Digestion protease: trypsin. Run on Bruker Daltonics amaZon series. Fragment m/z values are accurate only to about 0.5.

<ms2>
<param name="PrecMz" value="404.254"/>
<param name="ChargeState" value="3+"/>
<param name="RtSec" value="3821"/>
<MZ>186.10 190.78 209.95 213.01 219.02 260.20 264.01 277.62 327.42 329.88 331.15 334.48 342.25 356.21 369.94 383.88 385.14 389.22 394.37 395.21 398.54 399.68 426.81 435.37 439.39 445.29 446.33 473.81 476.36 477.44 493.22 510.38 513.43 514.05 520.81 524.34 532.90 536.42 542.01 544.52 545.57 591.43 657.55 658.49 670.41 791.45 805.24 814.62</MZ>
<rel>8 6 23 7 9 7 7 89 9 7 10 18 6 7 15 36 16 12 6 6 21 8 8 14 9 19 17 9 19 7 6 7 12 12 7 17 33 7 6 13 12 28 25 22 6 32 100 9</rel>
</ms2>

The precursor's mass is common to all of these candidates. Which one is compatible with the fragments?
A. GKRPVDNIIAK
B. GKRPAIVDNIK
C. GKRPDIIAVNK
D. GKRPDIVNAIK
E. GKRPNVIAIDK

Best fit: D
Compare the matched b and y ions: 9 for A, 9 for B, 10 for C, 15 for D and 10 for E.

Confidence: 99%
Ions assigned:
b2	186.10
y2	260.20
b5++	277.62
y3	331.15
b6++	334.48
b3	342.25
b7++	383.88
p-H2O+++	398.54
y8++	435.37
b4	439.39
y4	445.29
b9++	476.36
y9++	513.43
b10++	532.90
b5-H2O	536.42
y5	544.52
y6	657.55